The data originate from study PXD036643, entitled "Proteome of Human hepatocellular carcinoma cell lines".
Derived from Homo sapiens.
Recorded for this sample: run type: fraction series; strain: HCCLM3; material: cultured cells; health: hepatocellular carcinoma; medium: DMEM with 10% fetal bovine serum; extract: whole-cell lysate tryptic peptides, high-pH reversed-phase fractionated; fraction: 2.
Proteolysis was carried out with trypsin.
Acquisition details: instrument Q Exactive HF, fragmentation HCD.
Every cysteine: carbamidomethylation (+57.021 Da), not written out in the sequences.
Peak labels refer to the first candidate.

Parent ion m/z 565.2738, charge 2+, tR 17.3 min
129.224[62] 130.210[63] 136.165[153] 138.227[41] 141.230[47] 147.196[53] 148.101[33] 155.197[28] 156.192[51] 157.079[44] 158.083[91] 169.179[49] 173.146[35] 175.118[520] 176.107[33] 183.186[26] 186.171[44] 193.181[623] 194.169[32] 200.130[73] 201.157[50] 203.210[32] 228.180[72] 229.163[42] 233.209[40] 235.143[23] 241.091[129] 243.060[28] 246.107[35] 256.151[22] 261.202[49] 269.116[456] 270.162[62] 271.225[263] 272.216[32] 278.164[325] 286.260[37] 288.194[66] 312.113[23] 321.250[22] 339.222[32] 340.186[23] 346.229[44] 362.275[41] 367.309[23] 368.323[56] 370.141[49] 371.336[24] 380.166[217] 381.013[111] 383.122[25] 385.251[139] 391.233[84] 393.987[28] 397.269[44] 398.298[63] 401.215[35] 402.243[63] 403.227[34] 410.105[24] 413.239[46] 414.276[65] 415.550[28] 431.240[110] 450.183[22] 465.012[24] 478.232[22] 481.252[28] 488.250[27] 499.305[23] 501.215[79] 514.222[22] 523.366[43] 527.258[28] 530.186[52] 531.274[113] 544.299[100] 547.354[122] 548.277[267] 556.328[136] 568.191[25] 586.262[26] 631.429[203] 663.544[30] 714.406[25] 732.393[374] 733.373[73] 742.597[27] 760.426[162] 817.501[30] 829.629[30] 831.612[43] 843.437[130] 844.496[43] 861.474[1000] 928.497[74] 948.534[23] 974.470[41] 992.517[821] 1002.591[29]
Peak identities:
- 175.118: y1
- 431.240: y4
- 544.299: y5
- 732.393: y7
- 861.474: y8
- 992.517: y9
- 269.116: b2
- 586.262: b5
- 478.232: b9++
- 413.239: y4-H2O
- 714.406: y7-H2O
- 843.437: y8-H2O
- 974.470: y9-H2O
- 488.250: y9-NH3++
- 370.141: a3
Peptide: HMETSLGQAR
Conf.: 99%
Other possibilities: n/a
Theoretical neutral mass: 1128.5346 Da; Intensity explained: 39%; Cleavages seen: 6 of 9; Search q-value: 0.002; Precursor neutral mass: 1128.533 Da; Termini: one end was not made by the enzyme